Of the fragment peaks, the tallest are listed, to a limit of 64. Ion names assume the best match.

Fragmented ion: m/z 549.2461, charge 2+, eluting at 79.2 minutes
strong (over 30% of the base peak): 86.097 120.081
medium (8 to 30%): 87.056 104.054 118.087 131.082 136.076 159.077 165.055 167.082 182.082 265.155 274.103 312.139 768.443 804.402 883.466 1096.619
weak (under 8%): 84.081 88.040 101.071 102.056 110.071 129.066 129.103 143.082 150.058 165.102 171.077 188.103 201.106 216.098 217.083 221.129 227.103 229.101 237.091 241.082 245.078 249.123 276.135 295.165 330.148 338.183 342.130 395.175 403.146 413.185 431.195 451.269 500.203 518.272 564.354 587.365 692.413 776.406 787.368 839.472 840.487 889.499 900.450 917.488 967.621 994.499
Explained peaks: 118.087 is y1; 265.155 is y2; 159.077 is b2; 274.103 is b3; 403.146 is b4; 500.203 is b5; 131.082 is a2; 312.139 is PMT-H2O internal; 330.148 is PMT internal; 342.130 is DEP internal; 431.195 is PMTT internal; 88.040 is D immonium; 102.056 is E immonium; 104.054 is M immonium; 120.081 is F immonium
Call: SADEPMTTFV
Certainty: 0.99
Formula: C47H72N10O18S; Calculated monoisotopic mass: 1096.4747 Da; Mass error: +2.7 ppm; Cleavages seen: 6 of 9

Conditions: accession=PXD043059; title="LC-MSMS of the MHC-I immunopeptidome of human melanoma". Taxon: Homo sapiens. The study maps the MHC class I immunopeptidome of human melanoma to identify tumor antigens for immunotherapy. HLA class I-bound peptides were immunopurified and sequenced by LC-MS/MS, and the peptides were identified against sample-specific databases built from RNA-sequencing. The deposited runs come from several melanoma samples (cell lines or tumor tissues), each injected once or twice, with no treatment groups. Recorded for this sample: extract: MHC class I immunoprecipitated peptides. Sample preparation did not include digestion with a protease. Measurements were performed with orbitrap as the instrument.